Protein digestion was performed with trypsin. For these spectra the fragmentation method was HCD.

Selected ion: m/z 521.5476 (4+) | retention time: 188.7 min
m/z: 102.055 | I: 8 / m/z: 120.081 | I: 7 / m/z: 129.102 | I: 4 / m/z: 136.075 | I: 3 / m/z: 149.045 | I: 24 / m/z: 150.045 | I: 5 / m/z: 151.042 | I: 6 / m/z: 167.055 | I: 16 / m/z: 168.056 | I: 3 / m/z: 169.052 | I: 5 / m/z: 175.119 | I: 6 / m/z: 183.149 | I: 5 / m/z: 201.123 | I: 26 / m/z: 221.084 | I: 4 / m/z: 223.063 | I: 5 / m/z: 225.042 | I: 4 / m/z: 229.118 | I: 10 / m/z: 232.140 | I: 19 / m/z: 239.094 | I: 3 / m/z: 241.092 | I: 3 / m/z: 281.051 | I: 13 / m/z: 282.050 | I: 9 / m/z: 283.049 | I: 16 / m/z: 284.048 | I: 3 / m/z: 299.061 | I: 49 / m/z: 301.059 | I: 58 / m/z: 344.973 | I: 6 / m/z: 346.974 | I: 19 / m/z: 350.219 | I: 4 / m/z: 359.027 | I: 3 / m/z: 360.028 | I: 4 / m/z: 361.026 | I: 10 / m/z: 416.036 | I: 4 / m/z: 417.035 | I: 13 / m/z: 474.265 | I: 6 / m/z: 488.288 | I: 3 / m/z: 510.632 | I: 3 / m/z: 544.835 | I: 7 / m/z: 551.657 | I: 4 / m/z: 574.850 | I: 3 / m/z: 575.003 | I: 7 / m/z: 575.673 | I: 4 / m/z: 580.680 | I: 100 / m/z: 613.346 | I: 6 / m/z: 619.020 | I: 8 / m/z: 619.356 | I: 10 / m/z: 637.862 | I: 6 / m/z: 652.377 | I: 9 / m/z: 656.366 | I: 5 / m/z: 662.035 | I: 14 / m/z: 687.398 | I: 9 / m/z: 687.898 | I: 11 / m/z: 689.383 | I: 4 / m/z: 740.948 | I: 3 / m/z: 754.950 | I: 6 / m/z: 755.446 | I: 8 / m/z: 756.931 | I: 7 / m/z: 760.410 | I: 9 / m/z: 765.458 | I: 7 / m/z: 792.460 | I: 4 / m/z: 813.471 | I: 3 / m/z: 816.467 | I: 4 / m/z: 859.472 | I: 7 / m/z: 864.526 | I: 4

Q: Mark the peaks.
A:
175.12 → y1 +R
232.14 → y2 +G
474.27 → y4 +IE
488.29 → y8^2+
544.84 → y9^2+ +I
637.86 → y11^2+ +GE
687.40 → y12^2+ +V
765.46 → y13^2+ +R
510.63 → y13^3+
580.68 → y15^3+ +PI
619.02 → y16^3+ +D
662.04 → y17^3+ +E
229.12 → b2 +VE
575.00 → b15^3+
613.35 → y5-NH3
760.41 → y6-NH3
859.47 → y7-NH3
756.93 → y13-NH3^2+
813.47 → y14-NH3^2+
201.12 → a2
652.38 → int(PIRVGE)
102.06 → immonium E
120.08 → immonium F
619.36 → y16^3+ isotope
687.90 → y12^2+ isotope

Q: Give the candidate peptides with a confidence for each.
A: VEDPIRVGEIVVFRIEGR
P(correct): 99%